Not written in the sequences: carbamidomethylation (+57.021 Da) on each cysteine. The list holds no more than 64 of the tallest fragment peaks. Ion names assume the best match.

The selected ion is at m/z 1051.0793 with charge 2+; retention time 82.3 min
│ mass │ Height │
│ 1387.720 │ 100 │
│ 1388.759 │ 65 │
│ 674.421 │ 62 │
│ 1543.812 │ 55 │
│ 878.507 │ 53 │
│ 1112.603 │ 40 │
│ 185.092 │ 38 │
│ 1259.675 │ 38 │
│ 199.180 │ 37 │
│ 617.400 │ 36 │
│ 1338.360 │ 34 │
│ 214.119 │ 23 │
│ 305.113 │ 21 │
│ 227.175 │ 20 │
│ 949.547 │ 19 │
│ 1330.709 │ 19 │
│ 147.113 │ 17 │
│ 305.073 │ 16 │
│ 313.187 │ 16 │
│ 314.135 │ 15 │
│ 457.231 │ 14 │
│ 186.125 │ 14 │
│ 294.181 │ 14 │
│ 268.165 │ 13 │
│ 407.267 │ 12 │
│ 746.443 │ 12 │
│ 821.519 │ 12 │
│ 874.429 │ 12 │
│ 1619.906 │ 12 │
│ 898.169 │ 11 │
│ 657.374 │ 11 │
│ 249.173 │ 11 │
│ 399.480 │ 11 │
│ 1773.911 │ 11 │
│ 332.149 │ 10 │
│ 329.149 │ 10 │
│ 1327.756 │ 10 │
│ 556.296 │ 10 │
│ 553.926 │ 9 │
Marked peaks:
  147.11 y1 +K
  294.18 y2 +F
  407.27 y3 +L
  617.40 y5 +PI
  674.42 y6 +G
  878.51 y8 +GF
  949.55 y9 +A
  1112.60 y10 +Y
  1259.68 y11 +F
  1330.71 y12 +A
  1387.72 y13 +G
  1543.81 y15 +GV
  1773.91 y17 +TE
  227.18 b2 +LL
  199.18 a2
  214.12 internal-GVG
  268.17 internal-GPI
Leading candidate: LLTTEGVGAFYAGFGPILFK (prob. 99%)
Modifications: none
Molecular formula: C103H153N21O26
Mass error: +6.9 ppm
Intensity explained: 60%
Bonds covered: 14 of 19
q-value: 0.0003
Protein match: Mitochondrial phosphate carrier protein (SMACR_01187, A0A8S8ZVT5)
Species: Sordaria macrospora
Observed mass: 2100.144 Da

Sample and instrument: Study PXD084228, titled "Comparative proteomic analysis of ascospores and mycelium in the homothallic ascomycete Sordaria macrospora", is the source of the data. The sample was obtained from Sordaria macrospora. The study compares the proteomes of wild-type Sordaria macrospora sexual spores (ascospores) and vegetative mycelium to understand spore stress resistance. Three biological replicates per stage were analysed by label-free quantitative LC-MS after gel fractionation of each sample. The sample: genotype: wild type; medium: SWG medium. Digestion of the proteins employed trypsin. Instrument = Q Exactive HF; fragmentation = HCD.